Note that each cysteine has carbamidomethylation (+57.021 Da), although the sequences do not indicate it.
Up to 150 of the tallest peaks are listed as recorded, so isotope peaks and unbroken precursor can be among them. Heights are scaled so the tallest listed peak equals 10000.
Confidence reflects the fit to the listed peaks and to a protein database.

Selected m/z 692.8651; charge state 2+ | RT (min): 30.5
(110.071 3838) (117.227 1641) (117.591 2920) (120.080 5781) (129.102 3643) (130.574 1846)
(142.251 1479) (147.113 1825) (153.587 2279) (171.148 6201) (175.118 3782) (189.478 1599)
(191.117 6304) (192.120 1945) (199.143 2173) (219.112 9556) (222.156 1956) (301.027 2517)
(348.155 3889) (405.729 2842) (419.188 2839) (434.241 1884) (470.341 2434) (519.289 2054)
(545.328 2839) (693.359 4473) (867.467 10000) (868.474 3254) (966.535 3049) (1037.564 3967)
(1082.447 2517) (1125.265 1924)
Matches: {"AFEAVGHQAVVTR": "99%"}
Chemical formula: C61H97N19O18
Calculated monoisotopic mass: 1383.7259 Da
Error: -7.4 ppm
Matched intensity: 70%
Bonds covered: 7 of 12
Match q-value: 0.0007
From protein: Imidazole glycerol phosphate synthase subunit HisH (hisH, A0A0K2G8K5)
Location: 18-30
Protein's organism: Nitrospira moscoviensis
Precursor neutral mass: 1383.716 Da
Order taken from the database: A1-F2, H7-Q8, A9-T12
Ion assignments:
867.47	y8
219.11	b2
191.12	a2
171.15	int(VV-CO)
120.08	immonium F
1037.56	y10
348.16	b3
110.07	immonium H
175.12	y1
868.47	y8 13C
966.54	y9
405.73	y7++
419.19	b4
545.33	y5
199.14	int(VV)
519.29	y10++
192.12	a2 13C
434.24	y8++

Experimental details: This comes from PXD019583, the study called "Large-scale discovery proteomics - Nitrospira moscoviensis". The material is from Nitrospira moscoviensis. Proteins were cut into peptides with trypsin. Instrument used: Q Exactive.